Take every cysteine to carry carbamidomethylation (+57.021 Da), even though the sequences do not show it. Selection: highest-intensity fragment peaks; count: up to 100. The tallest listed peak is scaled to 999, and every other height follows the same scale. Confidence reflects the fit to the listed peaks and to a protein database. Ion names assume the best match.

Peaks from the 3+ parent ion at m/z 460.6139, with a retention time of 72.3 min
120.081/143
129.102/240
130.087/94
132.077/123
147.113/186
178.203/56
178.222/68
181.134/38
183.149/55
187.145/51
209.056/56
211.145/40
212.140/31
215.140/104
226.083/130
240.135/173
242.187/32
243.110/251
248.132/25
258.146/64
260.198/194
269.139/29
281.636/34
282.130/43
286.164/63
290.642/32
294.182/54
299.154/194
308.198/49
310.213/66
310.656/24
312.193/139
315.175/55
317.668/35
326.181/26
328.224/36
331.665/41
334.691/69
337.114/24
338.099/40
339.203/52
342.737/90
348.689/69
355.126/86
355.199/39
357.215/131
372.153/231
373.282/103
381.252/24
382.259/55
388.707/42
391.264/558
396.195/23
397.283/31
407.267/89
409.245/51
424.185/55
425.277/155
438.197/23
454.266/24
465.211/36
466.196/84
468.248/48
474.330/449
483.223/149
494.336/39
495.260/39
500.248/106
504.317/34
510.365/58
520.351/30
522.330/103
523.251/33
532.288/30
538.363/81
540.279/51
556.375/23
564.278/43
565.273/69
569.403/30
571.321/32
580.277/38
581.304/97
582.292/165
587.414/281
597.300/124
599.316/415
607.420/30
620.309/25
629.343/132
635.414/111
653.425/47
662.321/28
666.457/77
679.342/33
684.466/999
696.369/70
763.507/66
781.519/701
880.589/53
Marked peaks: {"129.102": "y1-18", "130.087": "y1-17", "147.113": "y1", "183.149": "internal PL-28", "187.145": "y3^2+", "211.145": "internal PL", "215.140": "internal LT", "226.083": "b2-17", "240.135": "internal EK-18", "242.187": "y2-18", "243.110": "b2", "258.146": "internal EK", "260.198": "y2", "294.182": "internal VPP", "308.198": "internal PPL", "310.213": "internal LTL-18", "312.193": "internal PLT", "328.224": "internal LTL", "339.203": "internal EKV-18", "342.737": "y6^2+", "348.689": "b6^2+", "355.126": "b3-17", "357.215": "internal EKV", "372.153": "b3", "373.282": "y3", "382.259": "y7-18^2+", "391.264": "y7^2+", "407.267": "internal VPPL", "409.245": "internal PPLT", "425.277": "internal PLTL", "454.266": "internal EKVP", "474.330": "y4", "483.223": "b4-17", "500.248": "b4", "522.330": "internal PPLTL", "538.363": "internal PLTLL", "569.403": "y5-18", "571.321": "a5", "581.304": "b5-18", "582.292": "b5-17", "587.414": "y5", "599.316": "b5", "635.414": "internal PPLTLL", "666.457": "y6-18", "679.342": "b6-17", "684.466": "y6", "696.369": "b6", "763.507": "y7-18", "781.519": "y7", "880.589": "y8"}
Peptide: NQEKVPPLTLLK
Conf.: 99%
Modifications: none
Elemental formula: C63H110N16O18
Calculated mass: 1378.8184 Da
Mass error: +1.1 ppm
Explained intensity: 75%
Backbone bonds with an ion: 10 of 11
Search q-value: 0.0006
Measured neutral mass: 1378.820 Da
Order not fixed by the main ion series: N1-Q2

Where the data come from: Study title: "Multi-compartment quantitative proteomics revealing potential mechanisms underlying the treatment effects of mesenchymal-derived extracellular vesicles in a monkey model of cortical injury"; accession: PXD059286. This one is from Macaca mulatta. Sample details: material: depleted plasma; health: cortical injury of primary motor cortex; time: 14 days after injury (before second infusion). Cleavage enzyme: trypsin. Mass spectrometer: Orbitrap Fusion Lumos. Fragmentation method: HCD.